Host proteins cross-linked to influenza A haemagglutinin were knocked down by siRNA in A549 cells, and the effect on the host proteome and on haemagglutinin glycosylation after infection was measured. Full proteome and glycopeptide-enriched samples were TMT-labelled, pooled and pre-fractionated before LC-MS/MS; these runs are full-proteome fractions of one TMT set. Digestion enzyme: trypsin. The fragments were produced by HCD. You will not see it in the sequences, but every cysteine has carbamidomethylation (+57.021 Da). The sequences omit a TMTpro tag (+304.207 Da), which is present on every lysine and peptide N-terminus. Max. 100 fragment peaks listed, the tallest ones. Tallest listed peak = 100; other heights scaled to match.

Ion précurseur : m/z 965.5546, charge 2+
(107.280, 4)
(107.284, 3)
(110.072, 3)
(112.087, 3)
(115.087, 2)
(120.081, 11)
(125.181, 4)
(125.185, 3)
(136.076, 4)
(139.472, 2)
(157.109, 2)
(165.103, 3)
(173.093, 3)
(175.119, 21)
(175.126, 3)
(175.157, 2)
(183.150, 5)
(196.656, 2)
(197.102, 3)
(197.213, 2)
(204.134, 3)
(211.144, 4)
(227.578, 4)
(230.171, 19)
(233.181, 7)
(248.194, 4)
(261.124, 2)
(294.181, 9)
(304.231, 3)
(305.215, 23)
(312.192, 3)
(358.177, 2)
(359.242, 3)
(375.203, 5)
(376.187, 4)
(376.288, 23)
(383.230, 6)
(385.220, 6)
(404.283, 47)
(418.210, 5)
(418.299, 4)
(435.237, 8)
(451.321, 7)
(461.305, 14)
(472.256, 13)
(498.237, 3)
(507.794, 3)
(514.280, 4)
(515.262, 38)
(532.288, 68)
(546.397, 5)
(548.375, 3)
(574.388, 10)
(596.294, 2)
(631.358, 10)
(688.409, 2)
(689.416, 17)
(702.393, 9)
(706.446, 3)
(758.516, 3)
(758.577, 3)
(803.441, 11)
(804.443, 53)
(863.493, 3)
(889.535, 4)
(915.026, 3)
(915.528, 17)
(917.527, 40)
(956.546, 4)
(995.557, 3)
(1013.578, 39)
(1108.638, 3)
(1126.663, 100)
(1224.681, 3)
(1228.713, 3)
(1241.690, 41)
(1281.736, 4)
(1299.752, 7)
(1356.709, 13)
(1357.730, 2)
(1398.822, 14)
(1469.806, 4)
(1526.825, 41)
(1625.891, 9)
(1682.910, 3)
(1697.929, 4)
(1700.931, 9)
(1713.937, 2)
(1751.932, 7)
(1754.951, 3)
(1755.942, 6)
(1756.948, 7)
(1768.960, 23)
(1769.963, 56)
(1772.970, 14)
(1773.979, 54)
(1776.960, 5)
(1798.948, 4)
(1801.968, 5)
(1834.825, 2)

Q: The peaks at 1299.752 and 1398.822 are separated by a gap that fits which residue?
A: They sit 99.070 apart, and that matches valine (V) (residue mass 99.068).

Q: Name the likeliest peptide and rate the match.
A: VGLDDLPLTAVPPYR (0.99)

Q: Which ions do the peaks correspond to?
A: y(1) +R (175.119), y(3) +PY (435.237), y(4) +P (532.288), y(5) +V (631.358), y(6) +A (702.393), y(7) +T (803.441), y(9) +PL (1013.578), y(10) +L (1126.663), y(11) +D (1241.690), y(12) +D (1356.709), y(13) +L (1469.806), y(14) +G (1526.825), b(1) +V (404.283), b(2) +G (461.305), b(3) +L (574.388), b(4) +D (689.416), b(5) +D (804.443), b(6) +L (917.527), b(9) +PLT (1228.713), b(10) +A (1299.752), b(11) +V (1398.822), y(1)-H2O (157.109), y(3)-NH3 (418.210), y(4)-H2O (514.280), y(4)-NH3 (515.262), b(10)-H2O (1281.736), a(1) (376.288), a(3) (546.397), a(6) (889.535), parent-H2O 2+ (956.546), internal TA (173.093), internal LP-CO (183.150), internal LP (211.144), internal PY (261.124), internal VPP (294.181), internal PLT (312.192), internal PPY (358.177), internal PLTA (383.230), R-NH3 immonium (112.087), Y immonium (136.076), whole tag (305.215)

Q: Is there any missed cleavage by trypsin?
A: No.

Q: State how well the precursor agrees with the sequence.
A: Theory gives m/z 965.5521; the error is then +2.6 ppm.